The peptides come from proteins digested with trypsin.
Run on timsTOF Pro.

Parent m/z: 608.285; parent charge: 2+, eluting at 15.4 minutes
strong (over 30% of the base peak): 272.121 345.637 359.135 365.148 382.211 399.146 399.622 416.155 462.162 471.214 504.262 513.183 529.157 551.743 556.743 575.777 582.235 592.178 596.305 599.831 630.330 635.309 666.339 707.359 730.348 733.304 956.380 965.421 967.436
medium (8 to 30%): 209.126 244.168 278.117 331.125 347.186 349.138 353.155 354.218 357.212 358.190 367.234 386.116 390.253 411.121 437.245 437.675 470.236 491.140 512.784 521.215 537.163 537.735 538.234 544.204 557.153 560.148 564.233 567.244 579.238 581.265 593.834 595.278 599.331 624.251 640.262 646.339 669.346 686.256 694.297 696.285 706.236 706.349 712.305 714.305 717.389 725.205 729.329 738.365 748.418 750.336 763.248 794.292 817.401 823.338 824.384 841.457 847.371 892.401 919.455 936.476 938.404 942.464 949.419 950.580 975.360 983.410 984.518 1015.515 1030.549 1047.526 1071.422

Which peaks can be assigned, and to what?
{"y(4)+": 504.262, "y(5)+ +M": 635.309, "y(6)+ +D": 750.336, "y(8)+ +NT": 965.421, "y(9)++ +H": 551.743, "b(5)+": 581.265, "b(6)+ +M": 712.305, "b(8)+ +ED": 956.380, "y(3)-H2O+": 357.212, "y(6)-NH3+": 733.304, "b(3)-H2O+": 347.186, "b(5)-NH3+": 564.233, "b(6)-H2O+": 694.297, "b(7)-H2O+": 823.338}

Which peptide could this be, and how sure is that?
LHNTDMEDIK
ID confidence: 0.98
Not ruled out: none found